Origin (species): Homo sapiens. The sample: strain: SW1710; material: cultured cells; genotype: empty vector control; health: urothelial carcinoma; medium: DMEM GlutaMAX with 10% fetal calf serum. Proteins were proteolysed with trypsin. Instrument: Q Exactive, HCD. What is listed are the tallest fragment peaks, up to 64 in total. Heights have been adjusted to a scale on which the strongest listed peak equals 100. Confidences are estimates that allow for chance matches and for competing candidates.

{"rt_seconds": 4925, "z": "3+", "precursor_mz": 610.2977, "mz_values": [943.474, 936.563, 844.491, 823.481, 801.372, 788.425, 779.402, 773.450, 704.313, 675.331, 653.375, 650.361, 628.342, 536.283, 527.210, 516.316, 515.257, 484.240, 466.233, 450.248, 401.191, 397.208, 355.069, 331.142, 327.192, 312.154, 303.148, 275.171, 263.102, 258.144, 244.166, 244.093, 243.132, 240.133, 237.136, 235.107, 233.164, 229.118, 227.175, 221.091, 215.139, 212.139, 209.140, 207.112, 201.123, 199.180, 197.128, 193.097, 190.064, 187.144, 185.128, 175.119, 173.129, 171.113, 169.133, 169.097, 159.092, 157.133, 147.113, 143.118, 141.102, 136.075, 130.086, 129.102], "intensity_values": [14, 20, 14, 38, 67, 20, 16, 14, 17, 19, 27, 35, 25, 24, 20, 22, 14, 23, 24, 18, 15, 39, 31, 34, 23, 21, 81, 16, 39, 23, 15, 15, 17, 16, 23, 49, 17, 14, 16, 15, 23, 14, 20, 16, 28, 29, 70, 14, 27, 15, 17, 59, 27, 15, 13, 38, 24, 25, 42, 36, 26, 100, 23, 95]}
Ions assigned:
- 147.113: y1 +K
- 275.171: y2 +Q
- 704.313: y6
- 801.372: y7 +P
- 401.191: y7^2
- 331.142: b2 +[Carbamidomethyl]-C[Carbamidomethyl]I
- 129.102: y1-H2O
- 130.086: y1-NH3
- 258.144: y2-NH3
- 190.064: a1
- 303.148: a2
Likeliest peptide: [Carbamidomethyl]-C[Carbamidomethyl]IPALDSLTPANEDQK
Estimated probability: 35%
Measured neutral mass: 1827.871 Da